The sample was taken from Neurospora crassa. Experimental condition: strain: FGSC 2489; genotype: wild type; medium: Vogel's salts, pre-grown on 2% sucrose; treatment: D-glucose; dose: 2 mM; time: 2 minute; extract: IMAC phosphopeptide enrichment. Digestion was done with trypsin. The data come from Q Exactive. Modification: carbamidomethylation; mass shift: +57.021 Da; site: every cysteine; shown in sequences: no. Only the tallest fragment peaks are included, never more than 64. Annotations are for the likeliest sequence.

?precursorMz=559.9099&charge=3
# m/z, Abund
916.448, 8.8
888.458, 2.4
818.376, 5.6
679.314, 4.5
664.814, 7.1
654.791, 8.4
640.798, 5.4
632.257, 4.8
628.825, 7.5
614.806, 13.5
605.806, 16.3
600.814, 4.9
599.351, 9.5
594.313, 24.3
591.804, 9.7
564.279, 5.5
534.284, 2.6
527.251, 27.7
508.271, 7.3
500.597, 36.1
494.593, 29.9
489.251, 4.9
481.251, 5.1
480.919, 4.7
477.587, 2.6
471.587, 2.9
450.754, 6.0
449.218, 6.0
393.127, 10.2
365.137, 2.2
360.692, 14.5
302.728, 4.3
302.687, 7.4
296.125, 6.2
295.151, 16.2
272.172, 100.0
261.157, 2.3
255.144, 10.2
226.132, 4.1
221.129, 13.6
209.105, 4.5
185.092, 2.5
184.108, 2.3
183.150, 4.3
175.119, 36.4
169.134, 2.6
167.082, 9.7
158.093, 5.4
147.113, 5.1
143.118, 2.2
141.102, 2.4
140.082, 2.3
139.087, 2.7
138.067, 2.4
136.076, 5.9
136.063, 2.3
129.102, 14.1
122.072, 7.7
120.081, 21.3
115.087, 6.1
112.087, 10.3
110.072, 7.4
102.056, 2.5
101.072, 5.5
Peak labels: imm E (102.056); imm R-NH3 (112.087); imm Y (136.076); y1-NH3 (158.093); y1 (175.119); b2-H3PO4 (226.132); y2-NH3 (255.144); y2 (272.172); y5^2 (360.692); b3-H3PO4 (393.127); int. RYE (449.218); precursor-H3PO4^3 (527.251); y4 (564.279); y10^2 (594.313); y11-H3PO4^2 (628.825); b6-H3PO4 (632.257); b11-H3PO4^2 (654.791); y6-NH3 (818.376)
Likeliest peptide: S(ph)RS(ph)PAALDRYEPR, probability 99%
Modified residues: phosphorylation on S1 and phosphorylation on S3
Error: +0.3 ppm
Precursor neutral mass: 1676.708 Da